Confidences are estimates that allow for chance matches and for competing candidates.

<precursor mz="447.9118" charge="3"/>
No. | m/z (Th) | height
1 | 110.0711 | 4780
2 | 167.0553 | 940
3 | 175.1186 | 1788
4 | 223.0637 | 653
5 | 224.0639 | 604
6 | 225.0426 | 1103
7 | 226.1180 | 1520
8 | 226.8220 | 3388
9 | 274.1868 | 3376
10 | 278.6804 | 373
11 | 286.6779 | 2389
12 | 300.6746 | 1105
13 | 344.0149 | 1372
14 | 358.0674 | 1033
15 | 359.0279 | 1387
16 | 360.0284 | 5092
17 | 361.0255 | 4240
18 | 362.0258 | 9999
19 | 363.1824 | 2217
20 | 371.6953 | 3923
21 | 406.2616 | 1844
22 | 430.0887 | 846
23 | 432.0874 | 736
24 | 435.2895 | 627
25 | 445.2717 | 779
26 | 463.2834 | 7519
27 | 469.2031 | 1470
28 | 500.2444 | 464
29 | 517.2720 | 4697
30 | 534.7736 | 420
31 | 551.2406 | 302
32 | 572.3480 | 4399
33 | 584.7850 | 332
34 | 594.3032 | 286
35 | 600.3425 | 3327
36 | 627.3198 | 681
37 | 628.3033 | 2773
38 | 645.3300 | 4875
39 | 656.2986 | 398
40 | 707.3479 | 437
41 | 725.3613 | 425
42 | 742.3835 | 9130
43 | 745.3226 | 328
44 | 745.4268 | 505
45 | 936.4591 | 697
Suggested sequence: (+304.21)-TGHPQNEVR
Confidence: 0.99
Chemical formula: C50[13C]7H93N17[15N]2O18 | Calculated monoisotopic mass: 1340.7122 Da | Precursor error: +1.1 ppm | Bond coverage: 7 of 8
Fragment assignments: 110.0711 imm. H; 175.1186 y1; 226.1180 int. PQ; 274.1868 y2; 300.6746 b3^2+; 363.1824 y6-NH3^2+; 371.6953 y6^2+; 406.2616 b1; 435.2895 a2; 445.2717 b2-H2O; 463.2834 b2; 469.2031 int. PQNE; 500.2444 y4-NH3; 517.2720 y4; 534.7736 b7^2+; 572.3480 a3; 600.3425 b3; 627.3198 y5-H2O; 628.3033 y5-NH3; 645.3300 y5; 725.3613 y6-NH3; 742.3835 y6; 936.4591 y8

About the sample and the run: Proteins were digested with trypsin. Spectra from Orbitrap Fusion Lumos.